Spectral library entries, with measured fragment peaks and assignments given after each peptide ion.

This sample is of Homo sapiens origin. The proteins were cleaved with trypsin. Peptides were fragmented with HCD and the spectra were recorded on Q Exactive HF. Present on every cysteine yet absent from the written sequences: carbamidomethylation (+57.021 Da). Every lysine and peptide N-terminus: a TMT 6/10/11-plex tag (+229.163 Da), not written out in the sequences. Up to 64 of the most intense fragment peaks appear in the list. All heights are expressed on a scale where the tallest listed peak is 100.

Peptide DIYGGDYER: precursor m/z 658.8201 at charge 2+
• 110.072   46
• 112.087   12 R-NH3 immonium
• 115.087   9
• 116.071   13
• 136.076   62 Y immonium
• 157.097   9
• 158.092   22 y(1)-NH3
• 166.061   10
• 173.150   7
• 175.119   100 y(1)
• 185.127   9
• 186.153   8
• 188.160   8
• 207.124   10
• 230.077   5 internal-GGD
• 230.170   63 whole tag
• 230.177   18
• 235.119   37
• 246.156   34
• 248.181   6
• 248.187   8
• 255.145   5
• 256.165   6
• 259.092   6
• 265.118   8 internal-YE-CO
• 269.124   11
• 272.135   6
• 273.212   17
• 287.135   6 y(2)-NH3
• 293.113   5 internal-YE
• 304.161   7 y(2)
• 331.218   5
• 345.197   65 b(1)
• 359.212   6
• 375.198   6
• 376.275   18
• 384.296   6
• 393.140   9 internal-YGGD
• 416.234   5
• 430.286   14 a(2)
• 432.188   6
• 450.198   6 y(3)-NH3
• 458.281   23 b(2)
• 467.225   48 y(3)
• 487.271   14
• 530.313   6
• 558.309   13
• 599.289   6
• 615.402   13
• 621.345   20 b(3)
• 641.381   10
• 678.365   7 b(4)
• 696.293   6 y(6)
• 698.358   16
• 735.386   7 b(5)
• 811.442   16
• 850.414   62 b(6)
• 859.358   10 y(7)
• 972.442   27 y(8)
• 1013.479   5 b(7)
• 1158.502   8
• 1159.506   12
• 1161.516   6
• 1162.512   9
Chance of being right: 99%

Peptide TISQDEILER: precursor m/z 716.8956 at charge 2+
• 110.072   12
• 112.087   6 R-NH3 immonium
• 115.087   5
• 116.071   11
• 136.076   7
• 158.092   13 y(1)-NH3
• 173.150   10
• 175.119   81 y(1)
• 175.156   6
• 176.160   11
• 186.153   8
• 188.160   14
• 215.139   10 internal-EI-CO
• 216.098   5 internal-SQ
• 230.170   100 whole tag
• 230.176   19
• 243.134   12 internal-EI
• 245.077   9 internal-DE
• 269.124   11
• 287.135   11 y(2)-NH3
• 287.191   13
• 303.223   21 a(1)
• 304.162   8 y(2)
• 314.098   5
• 331.125   8 internal-SQD
• 331.218   52 b(1)
• 358.161   6 internal-DEI
• 359.212   23
• 376.276   12
• 382.207   4
• 384.296   11
• 400.219   11 y(3)-NH3
• 416.307   8 a(2)
• 417.246   8 y(3)
• 444.302   28 b(2)
• 460.167   8 internal-SQDE
• 472.297   7
• 474.240   12
• 475.243   19
• 530.330   25 y(4)
• 531.262   15
• 532.265   33
• 539.339   7
• 573.248   5
• 601.339   11
• 616.351   10
• 617.355   43
• 641.357   5 y(5)-H2O
• 645.349   27
• 659.370   50 y(5)
• 774.420   62 b(5)
• 875.467   14 a(6)
• 885.455   5 b(6)-H2O
• 902.456   5 y(7)
• 903.461   75 b(6)
• 988.551   6 a(7)
• 989.489   21 y(8)
• 1016.546   20 b(7)
• 1102.572   16 y(9)
• 1203.621   12
• 1257.642   6
• 1274.658   22
• 1275.658   34
• 1277.667   21
Chance of being right: 99%

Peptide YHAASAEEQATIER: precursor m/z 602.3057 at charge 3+
• 110.072   43 H immonium
• 116.071   7
• 136.076   13 Y immonium
• 158.092   9 y(1)-NH3
• 159.076   13 internal-AS
• 159.092   7
• 175.119   54 y(1)
• 179.081   22
• 187.144   7
• 200.103   10 internal-QA
• 207.076   37
• 209.103   6 internal-HA
• 212.103   11
• 230.170   49 whole tag
• 230.176   7
• 235.144   8
• 240.097   8
• 241.082   9
• 251.652   75
• 263.139   7
• 265.650   100 b(2)^2+
• 269.124   10
• 272.159   9
• 283.140   7
• 287.135   10 y(2)-NH3
• 287.171   9
• 301.168   59 b(3)^2+
• 304.161   14 y(2)
• 306.145   21
• 314.684   13
• 336.687   30 b(4)^2+
• 365.238   13 a(1)
• 371.198   61 b(5)-H2O^2+
• 376.275   34
• 380.203   17 b(5)^2+
• 387.755   11
• 393.233   47 b(1)
• 394.172   6
• 406.716   12 b(6)-H2O^2+
• 417.245   15 y(3)
• 459.240   21
• 491.302   27
• 502.297   19 a(2)
• 518.293   22 y(4)
• 530.292   95 b(2)
• 553.292   17
• 562.297   8
• 589.330   32 y(5)
• 628.361   22
• 672.366   17 b(4)
• 673.349   7
• 699.402   14
• 700.362   14 y(6)-NH3
• 717.388   19 y(6)
• 741.388   9 b(5)-H2O
• 759.398   11 b(5)
• 828.421   9 y(7)-H2O
• 846.431   21 y(7)
• 898.495   7
• 947.445   9
• 957.463   7 y(8)-H2O
• 975.475   12 y(8)
• 1046.512   7 y(9)
• 1133.544   9 y(10)
Chance of being right: 99%

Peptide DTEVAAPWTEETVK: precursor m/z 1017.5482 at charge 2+
• 110.072   7
• 121.029   4
• 125.071   3
• 138.055   17
• 159.092   5 W immonium
• 168.066   4
• 173.150   6
• 175.119   6
• 176.166   3
• 185.127   4
• 186.153   7
• 188.160   4
• 195.113   3
• 213.087   3 internal-TE-H2O
• 230.170   68 whole tag
• 230.177   9
• 231.098   6 internal-TE
• 248.181   4
• 256.144   9 internal-PW-CO
• 273.212   8
• 284.139   12 internal-PW
• 294.181   4
• 304.369   4
• 331.218   4
• 345.197   30 b(1)
• 350.760   5
• 367.177   4
• 376.276   54 y(1)
• 402.219   4
• 407.265   3
• 418.249   11 a(2)
• 430.287   4
• 446.245   18 b(2)
• 475.344   18 y(2)
• 503.267   4
• 514.230   5 internal-PWTE
• 531.261   8
• 547.292   32 a(3)
• 557.279   6 b(3)-H2O
• 561.329   3
• 575.287   100 b(3)
• 576.392   20 y(3)
• 630.349   4
• 646.361   20 a(4)
• 648.359   4
• 674.355   72 b(4)
• 687.425   4 y(4)-H2O
• 705.434   9 y(4)
• 717.398   11 a(5)
• 719.396   9
• 726.309   5
• 727.382   4 b(5)-H2O
• 745.393   88 b(5)
• 788.434   7 a(6)
• 816.430   40 b(6)
• 816.469   3 y(5)-H2O
• 834.477   8 y(5)
• 935.525   12 y(6)
• 974.609   3
• 1121.605   3 y(7)
• 1218.656   19 y(8)
• 1289.696   4 y(9)
• 1290.697   5 y(9) iso1
• 1361.737   4
Chance of being right: 99%

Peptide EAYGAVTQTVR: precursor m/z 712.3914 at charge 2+
• 112.087   6 R-NH3 immonium
• 115.087   5
• 116.071   6
• 136.076   24 Y immonium
• 142.097   8
• 158.092   18 y(1)-NH3
• 173.128   17 internal-VT-CO
• 173.150   9
• 175.119   67 y(1)
• 183.113   6 internal-VT-H2O
• 185.127   7
• 186.153   10
• 188.160   6
• 195.076   5
• 201.123   10 internal-VT
• 212.103   11 internal-TQ-H2O
• 221.092   6 internal-YG
• 230.113   14 internal-TQ
• 230.170   75 whole tag
• 230.176   16
• 257.160   12 y(2)-NH3
• 274.187   12 y(2)
• 292.129   13 internal-AYG
• 311.171   7
• 313.150   11 internal-TQT-H2O
• 331.161   6 internal-TQT
• 331.217   35 a(1)
• 344.220   6
• 358.208   11 y(3)-NH3
• 359.212   56 b(1)
• 363.166   8 internal-AYGA
• 375.235   6 y(3)
• 376.275   5
• 402.254   17 a(2)
• 412.220   5
• 430.249   36 b(2)
• 461.247   8
• 503.294   6 y(4)
• 565.318   11 a(3)
• 593.313   23 b(3)
• 604.342   7 y(5)
• 650.334   43 b(4)
• 690.377   6
• 693.377   20 a(5)
• 721.371   100 b(5)
• 774.447   6 y(7)
• 792.445   8 a(6)
• 820.440   52 b(6)
• 831.468   22 y(8)
• 903.477   11 b(7)-H2O
• 921.488   17 b(7)
• 994.531   19 y(9)
• 1021.544   7
• 1049.546   6 b(8)
• 1065.568   41 y(10)
• 1132.586   6 b(9)-H2O
• 1194.610   10
• 1225.629   10
• 1251.636   8
• 1265.562   13
• 1265.646   23
• 1266.647   31
• 1268.656   20
• 1269.656   64
Chance of being right: 99%